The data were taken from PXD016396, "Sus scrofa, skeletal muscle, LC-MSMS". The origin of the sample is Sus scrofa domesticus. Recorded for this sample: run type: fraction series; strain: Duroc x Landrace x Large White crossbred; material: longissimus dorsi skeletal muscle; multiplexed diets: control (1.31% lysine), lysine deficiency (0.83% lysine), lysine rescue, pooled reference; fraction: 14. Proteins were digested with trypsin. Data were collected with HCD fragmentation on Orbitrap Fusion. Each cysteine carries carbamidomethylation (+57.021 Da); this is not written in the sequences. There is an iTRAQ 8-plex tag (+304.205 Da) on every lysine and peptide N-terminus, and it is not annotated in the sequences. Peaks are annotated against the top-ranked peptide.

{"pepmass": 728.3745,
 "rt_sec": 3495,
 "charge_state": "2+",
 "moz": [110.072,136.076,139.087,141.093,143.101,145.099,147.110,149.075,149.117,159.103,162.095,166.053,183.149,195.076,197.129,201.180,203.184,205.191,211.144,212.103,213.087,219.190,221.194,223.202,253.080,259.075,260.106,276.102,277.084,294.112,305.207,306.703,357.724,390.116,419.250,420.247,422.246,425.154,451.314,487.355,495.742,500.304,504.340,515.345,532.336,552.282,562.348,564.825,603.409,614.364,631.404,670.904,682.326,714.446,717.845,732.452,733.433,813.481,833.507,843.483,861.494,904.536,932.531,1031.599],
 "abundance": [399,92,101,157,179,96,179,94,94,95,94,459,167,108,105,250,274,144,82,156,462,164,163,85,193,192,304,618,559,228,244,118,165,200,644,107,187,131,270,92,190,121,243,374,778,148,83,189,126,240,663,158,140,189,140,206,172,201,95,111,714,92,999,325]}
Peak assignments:
166.053 y1 +M(+15.99)
294.112 y2 +Q
425.154 y3 +M
419.250 b1 +N
532.336 b2 +L
631.404 b3 +V
732.452 b4 +T
861.494 b5 +E
932.531 b6 +A
1031.599 b7 +V
276.102 y2-H2O
277.084 y2-NH3
714.446 b4-H2O
843.483 b5-H2O
504.340 a2
603.409 a3
904.536 a6
260.106 internal MQ
Peptide: NLVTEAVMQM(+15.99) (99%)
Modifications: oxidation on M10
Chemical formula: C54[13C]7H106N15[15N]O20S2
Monoisotopic mass: 1454.7416 Da
Explained intensity: 49%
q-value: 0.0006
Measured neutral mass: 1454.734 Da
Termini: one end was not made by the enzyme
Order not shown by the fragments: none